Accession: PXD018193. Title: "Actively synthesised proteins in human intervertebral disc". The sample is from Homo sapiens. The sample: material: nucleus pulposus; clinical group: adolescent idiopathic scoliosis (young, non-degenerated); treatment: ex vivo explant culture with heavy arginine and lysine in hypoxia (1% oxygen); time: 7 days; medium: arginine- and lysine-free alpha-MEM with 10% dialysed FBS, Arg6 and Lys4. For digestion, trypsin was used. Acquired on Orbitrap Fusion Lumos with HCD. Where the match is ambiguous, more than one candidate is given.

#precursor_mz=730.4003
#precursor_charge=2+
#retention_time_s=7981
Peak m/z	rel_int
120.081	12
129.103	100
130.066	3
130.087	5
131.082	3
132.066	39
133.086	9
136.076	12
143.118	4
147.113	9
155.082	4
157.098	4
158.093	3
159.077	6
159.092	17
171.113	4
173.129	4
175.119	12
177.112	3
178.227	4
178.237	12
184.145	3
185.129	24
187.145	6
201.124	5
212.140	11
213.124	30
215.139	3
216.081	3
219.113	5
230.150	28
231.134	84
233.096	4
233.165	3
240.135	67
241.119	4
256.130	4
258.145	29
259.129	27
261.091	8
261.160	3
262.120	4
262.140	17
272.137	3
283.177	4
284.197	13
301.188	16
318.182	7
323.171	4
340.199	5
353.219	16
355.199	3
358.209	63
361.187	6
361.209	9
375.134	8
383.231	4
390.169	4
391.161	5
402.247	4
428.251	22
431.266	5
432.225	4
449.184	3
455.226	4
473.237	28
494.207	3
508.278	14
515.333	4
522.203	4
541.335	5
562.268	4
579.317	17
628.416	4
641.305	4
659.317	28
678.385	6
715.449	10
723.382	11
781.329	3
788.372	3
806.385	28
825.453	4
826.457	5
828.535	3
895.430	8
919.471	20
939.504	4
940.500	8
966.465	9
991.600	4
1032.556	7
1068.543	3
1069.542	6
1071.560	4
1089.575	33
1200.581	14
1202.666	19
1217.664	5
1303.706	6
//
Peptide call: (+57.02)-VTIGLLFWDGPGK (90%)
Mods: carbamidomethylation on the N-terminus
Calculated mass: 1458.7871 Da
Precursor error: -0.7 ppm
Share of listed intensity explained: 53%
Bonds covered: 11 of 12
Protein match: Inter-alpha-trypsin inhibitor heavy chain H4 (ITIH4, Q3T052)
Organism: Bos taurus
Precursor neutral mass: 1458.786 Da
Order taken from the database: P11-G12
Annotated peaks: [(147.113, "y1"), (301.188, "y3"), (358.209, "y4"), (473.237, "y5"), (659.317, "y6"), (806.385, "y7"), (919.471, "y8"), (1032.556, "y9"), (1089.575, "y10"), (1202.666, "y11"), (1303.706, "y12"), (157.098, "b1"), (258.145, "b2"), (428.251, "b4"), (541.335, "b5"), (130.087, "y1-NH3"), (283.177, "y3-H2O"), (340.199, "y4-H2O"), (455.226, "y5-H2O"), (641.305, "y6-H2O"), (788.372, "y7-H2O"), (1071.560, "y10-H2O"), (240.135, "b2-H2O"), (353.219, "b3-H2O"), (129.103, "a1"), (230.150, "a2"), (143.118, "internal IG-CO"), (155.082, "internal GP"), (171.113, "internal IG"), (187.145, "internal TI-CO"), (215.139, "internal TI"), (233.165, "internal LF-CO"), (261.160, "internal LF"), (284.197, "internal IGL"), (431.266, "internal GLLF"), (449.184, "internal FWD"), (562.268, "internal LFWD"), (120.081, "Imm-F"), (159.092, "Imm-W")]